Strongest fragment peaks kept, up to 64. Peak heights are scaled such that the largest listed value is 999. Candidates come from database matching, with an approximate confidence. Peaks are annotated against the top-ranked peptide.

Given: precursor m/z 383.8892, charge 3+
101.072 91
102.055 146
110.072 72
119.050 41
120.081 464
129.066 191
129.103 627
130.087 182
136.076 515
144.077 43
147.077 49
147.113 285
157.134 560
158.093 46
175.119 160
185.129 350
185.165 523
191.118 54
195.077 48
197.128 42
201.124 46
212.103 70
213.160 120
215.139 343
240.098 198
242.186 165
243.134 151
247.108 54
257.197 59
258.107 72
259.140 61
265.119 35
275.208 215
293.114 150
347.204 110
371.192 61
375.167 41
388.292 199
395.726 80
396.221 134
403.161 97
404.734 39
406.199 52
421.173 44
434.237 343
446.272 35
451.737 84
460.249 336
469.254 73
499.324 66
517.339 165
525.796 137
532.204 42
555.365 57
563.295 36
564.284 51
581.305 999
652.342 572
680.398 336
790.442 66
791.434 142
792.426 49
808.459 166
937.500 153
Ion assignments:
y1 +K	147.113
y2 +K	275.208
y3 +L	388.292
y4 +E	517.339
y5 +Y	680.398
y6 +Q	808.459
y6 2+	404.734
y7 +E	937.500
y7 2+	469.254
y8 2+ +L	525.796
b2 +VL	213.160
y1-H2O	129.103
y1-NH3	130.087
y2-H2O	257.197
y4-H2O	499.324
y6-H2O	790.442
y6-NH3	791.434
y6-H2O 2+	395.726
y6-NH3 2+	396.221
y7-H2O 2+	460.249
a2	185.165
internal-LEQ	371.192
internal-EQY-H2O	403.161
internal-YEL	406.199
internal-EQY	421.173
imm(Q)	101.072
imm(E)	102.055
imm(Y)	136.076
Rank 1: VLEQYELKK
Conf.: 99%
Monoisotopic mass: 1148.6441 Da
Explained intensity: 46%
Cleavages seen: 8 of 8
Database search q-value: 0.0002
From protein: ATP synthase F0 subunit b-like protein, putative (PF3D7_1125100, Q8IIB2)
Measured neutral mass: 1148.646 Da

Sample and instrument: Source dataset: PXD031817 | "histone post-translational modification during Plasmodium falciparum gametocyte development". organism=Plasmodium falciparum 3D7. Experimental condition: strain: 3D7; material: gametocytes; extract: acid-extracted histones, in-gel digest. Enzymatic digestion was performed using trypsin. Acquired on Q Exactive Plus.